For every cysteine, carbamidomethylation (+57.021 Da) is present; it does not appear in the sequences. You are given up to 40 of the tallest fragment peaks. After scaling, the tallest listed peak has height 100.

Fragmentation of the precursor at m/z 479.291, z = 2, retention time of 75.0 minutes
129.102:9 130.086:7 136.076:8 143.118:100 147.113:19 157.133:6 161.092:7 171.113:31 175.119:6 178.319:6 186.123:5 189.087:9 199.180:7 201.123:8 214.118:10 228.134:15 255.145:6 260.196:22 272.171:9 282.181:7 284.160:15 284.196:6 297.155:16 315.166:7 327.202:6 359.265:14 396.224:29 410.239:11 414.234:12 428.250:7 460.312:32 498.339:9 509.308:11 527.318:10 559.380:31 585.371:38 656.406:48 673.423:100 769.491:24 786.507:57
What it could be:
* STLASLIPR [0.99]
Chemical formula: C42H76N12O13 | Intensity explained: 22% | Bond coverage: 6 of 8 | Precursor neutral mass: 956.567 Da | Stretches of unproven order: S1-T2
Interpreted peaks: 656.406 is y6+ | 585.371 is y5+ | 769.491 is y7+ | 284.160 is b3-H2O+ | 189.087 is b2+ | 272.171 is y2+ | 498.339 is y4+ | 161.092 is a2+ | 255.145 is y2-NH3+ | 175.119 is y1+

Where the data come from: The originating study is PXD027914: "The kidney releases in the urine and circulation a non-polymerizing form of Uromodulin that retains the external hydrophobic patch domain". Enzyme: trypsin. Fragmentation | HCD.